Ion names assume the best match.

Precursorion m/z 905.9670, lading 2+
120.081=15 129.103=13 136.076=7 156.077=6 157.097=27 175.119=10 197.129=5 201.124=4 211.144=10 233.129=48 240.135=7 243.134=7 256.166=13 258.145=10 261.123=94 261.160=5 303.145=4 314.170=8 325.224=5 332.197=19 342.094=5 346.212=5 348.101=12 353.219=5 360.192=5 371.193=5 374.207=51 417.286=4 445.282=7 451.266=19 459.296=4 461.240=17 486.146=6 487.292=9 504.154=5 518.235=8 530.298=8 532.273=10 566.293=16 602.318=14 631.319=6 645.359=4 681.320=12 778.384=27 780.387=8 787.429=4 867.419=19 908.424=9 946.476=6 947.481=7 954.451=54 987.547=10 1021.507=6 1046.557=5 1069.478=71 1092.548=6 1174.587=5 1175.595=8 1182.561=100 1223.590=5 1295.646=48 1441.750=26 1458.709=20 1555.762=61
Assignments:
ion	m/z
y1	175.119
y3	451.266
y4	566.293
y5	681.320
y6	780.387
y7	867.419
y8	954.451
y9	1069.478
y10	1182.561
y11	1295.646
y12	1458.709
y13	1555.762
y13^2	778.384
b2	157.097
b3	256.166
b4	353.219
a2	129.103
a4	325.224
int. VP	197.129
int. PY-CO	233.129
int. PY	261.123
int. VPY	360.192
int. PYI	374.207
int. PYIL	487.292
int. PYILD	602.318
immonium Y	136.076
Potential peptides:
  GVVPYILDSSVDDYLR [confident]
Elemental formula: C82H127N19O27 | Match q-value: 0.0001 | Protein match: Metalloendopeptidase (LOC116290089, A0A6P8HBG8) | Location: 100-115 | Specificity: one end was not made by the enzyme | Order not shown by the fragments: G1-V2, Y14-L15

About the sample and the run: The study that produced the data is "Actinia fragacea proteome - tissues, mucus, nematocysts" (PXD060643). In terms of species, the sample is from Actinia fragacea. Experimental condition: extract: SDT buffer protein extract, trypsin digest. Proteolysis was carried out with trypsin. Data were collected with HCD fragmentation on Q Exactive HF.